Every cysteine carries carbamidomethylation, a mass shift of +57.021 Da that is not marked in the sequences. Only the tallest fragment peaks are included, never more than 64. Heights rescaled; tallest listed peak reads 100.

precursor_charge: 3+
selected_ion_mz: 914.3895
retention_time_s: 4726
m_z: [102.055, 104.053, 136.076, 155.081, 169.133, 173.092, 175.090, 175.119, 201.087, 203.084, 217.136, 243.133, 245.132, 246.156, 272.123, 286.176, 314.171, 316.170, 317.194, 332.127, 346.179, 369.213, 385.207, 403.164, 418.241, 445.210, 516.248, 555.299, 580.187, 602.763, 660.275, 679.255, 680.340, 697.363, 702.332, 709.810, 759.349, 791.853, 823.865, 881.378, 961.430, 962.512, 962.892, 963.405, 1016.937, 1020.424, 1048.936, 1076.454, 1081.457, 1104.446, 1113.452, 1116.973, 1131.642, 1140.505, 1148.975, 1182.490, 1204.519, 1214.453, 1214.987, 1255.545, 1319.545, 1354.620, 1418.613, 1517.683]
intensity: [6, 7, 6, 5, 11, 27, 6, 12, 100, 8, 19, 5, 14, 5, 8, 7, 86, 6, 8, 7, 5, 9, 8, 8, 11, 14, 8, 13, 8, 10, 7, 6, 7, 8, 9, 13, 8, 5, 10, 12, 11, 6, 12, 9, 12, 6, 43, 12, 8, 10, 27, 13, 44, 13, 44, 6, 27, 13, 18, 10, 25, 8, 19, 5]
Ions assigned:
175.119: y1 +R
246.156: y2 +A
317.194: y3 +A
418.241: y4 +T
555.299: y5 +H
702.332: y6 +M[Oxidation]
961.430: y8 +CV
1076.454: y9 +D
1204.519: y11 +GA
602.763: y11 2+
1319.545: y12 +D
660.275: y12 2+
1418.613: y13 +V
709.810: y13 2+
1517.683: y14 +V
759.349: y14 2+
823.865: y15 2+ +E
881.378: y16 2+ +D
1020.424: y18 2+ +DY
1048.936: y19 2+ +G
1113.452: y20 2+ +E
1148.975: y21 2+ +A
201.087: b2 +AE
314.171: b3 +L
445.210: b4 +M
516.248: b5 +A
1255.545: y12-CH4SO
1354.620: y13-CH4SO
1016.937: y19-CH4SO 2+
1081.457: y20-CH4SO 2+
1104.446: y20-H2O 2+
1116.973: y21-CH4SO 2+
173.092: a2
286.176: a3
175.090: int MA-CO
203.084: int MA
217.136: int LM-CO
243.133: int EL
245.132: int LM
272.123: int VDG
316.170: int LMA
332.127: int MAE
102.055: imm(E)
104.053: imm(M)
136.076: imm(Y)
Suggested sequence: AELMAEGDYDEVVDGADCVM[Oxidation]HTAAR - confident
Modified residues: oxidation on M20; Formula: C111H173N31O44S3; Error: +1.9 ppm; Bonds covered: 20 of 24; Source protein: 3-beta hydroxysteroid dehydrogenase/isomerase domain-containing protein (AXG93_3105s1020, A0A176WLS5); Protein positions: 69-93; Protein's organism: Marchantia polymorpha

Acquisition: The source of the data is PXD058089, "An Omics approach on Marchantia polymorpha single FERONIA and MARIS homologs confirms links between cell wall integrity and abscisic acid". The sample is from Marchantia polymorpha. Sample details: run type: fraction series; material: thallus with rhizoids; pooled conditions: Tak-1, Tak-2, Mpfer-1, Mpmri-1; extract: strong cation exchange fractionation; fraction: SCX fraction 5. Digestion: trypsin. These are HCD spectra acquired on Q Exactive Plus.